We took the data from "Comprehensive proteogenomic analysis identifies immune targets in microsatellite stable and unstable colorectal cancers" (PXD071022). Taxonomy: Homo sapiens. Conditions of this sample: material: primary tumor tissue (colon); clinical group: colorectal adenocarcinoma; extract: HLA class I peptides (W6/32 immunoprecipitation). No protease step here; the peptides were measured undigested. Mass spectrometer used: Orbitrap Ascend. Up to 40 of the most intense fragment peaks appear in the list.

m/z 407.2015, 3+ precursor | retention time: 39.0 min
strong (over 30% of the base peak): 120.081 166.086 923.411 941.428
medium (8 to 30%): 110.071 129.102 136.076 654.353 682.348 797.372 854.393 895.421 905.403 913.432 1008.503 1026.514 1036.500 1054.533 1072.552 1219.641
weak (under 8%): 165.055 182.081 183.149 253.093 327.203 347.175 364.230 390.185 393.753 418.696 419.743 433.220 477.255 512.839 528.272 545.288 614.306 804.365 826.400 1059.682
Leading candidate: RKMEHDGSLF
ID confidence: high
Modified residues: none
Elemental formula: C52H82N16O16S
Mass error: +0.9 ppm
Cleavages seen: 6 of 9
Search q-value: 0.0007
Protein match: Hypoxia-inducible factor 1-alpha (HIF1A, Q16665)
Position in protein: 720-729
Precursor neutral mass: 1218.583 Da
Residues the ladder does not order: R1-E4
Peak labels:
- 120.081: immonium F
- 923.411: b8-H2O
- 941.428: b8
- 166.086: y1
- 1036.500: b9-H2O
- 797.372: b6
- 854.393: b7
- 682.348: b5
- 913.432: a8
- 110.071: immonium H
- 654.353: a5
- 826.400: a7
- 390.185: b6-H2O++
- 545.288: b4
- 253.093: int(HD)
- 418.696: b7-H2O++